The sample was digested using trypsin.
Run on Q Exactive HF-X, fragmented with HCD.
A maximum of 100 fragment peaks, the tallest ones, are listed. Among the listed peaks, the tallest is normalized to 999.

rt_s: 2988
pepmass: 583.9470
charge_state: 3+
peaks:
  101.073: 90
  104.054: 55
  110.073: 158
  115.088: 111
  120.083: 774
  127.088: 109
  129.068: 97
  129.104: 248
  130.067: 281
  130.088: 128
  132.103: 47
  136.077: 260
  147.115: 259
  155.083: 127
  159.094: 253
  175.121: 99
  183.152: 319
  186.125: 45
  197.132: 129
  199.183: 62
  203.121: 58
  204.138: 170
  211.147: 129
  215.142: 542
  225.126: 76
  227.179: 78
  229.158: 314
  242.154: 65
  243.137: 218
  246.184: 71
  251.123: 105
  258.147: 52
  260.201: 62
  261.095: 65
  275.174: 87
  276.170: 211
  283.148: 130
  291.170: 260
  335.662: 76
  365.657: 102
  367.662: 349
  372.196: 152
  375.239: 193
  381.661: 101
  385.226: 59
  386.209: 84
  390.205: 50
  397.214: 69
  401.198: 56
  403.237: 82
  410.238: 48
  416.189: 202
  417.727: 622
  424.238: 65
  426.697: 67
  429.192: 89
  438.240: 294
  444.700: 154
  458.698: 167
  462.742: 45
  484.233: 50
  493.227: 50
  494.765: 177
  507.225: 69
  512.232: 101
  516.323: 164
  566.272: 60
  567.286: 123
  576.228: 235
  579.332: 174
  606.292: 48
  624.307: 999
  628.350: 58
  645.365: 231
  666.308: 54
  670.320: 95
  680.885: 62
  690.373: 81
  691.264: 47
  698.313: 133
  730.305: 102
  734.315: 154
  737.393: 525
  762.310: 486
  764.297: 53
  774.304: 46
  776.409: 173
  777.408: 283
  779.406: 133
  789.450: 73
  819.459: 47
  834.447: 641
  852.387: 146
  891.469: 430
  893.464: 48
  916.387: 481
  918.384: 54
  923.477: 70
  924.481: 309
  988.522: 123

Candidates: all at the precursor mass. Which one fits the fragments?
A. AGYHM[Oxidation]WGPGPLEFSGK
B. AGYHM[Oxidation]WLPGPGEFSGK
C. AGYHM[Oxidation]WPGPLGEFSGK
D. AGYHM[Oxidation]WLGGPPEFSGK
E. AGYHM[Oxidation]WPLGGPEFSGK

Best fit: C
Ion matches (b and y): 17 for A, 13 for B, 20 for C, 12 for D and 13 for E.

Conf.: confident, 99%
Ion assignments:
101.07 → a2
104.05 → M immonium
110.07 → H immonium
120.08 → F immonium
127.09 → internal PG-CO
129.07 → b2
129.10 → y1-H2O
130.09 → y1-NH3
136.08 → Y immonium
147.12 → y1
155.08 → internal PG
159.09 → W immonium
183.15 → internal PL-CO
186.13 → y2-H2O
204.14 → y2
211.15 → internal PL
291.17 → y3
381.66 → b6++
397.21 → internal PLGE
401.20 → a4
417.73 → y8++
429.19 → b4
438.24 → y4
458.70 → b8++
494.77 → y10++
507.23 → b9++
512.23 → b5-CH4SO
567.29 → y5
576.23 → b5
606.29 → y6-H2O
624.31 → y6
698.31 → b6-CH4SO
734.32 → a6
737.39 → y7
762.31 → b6
834.45 → y8
852.39 → b8-CH4SO
891.47 → y9
916.39 → b8
988.52 → y10
Apparently also in the isolation window: ELFMELQQK, 2+, precursor 583.31. Ions: b2 243.14, y2 275.17, b3 390.21, y3 403.24, y4 516.32, y5 645.37, y6 776.41, y7 923.48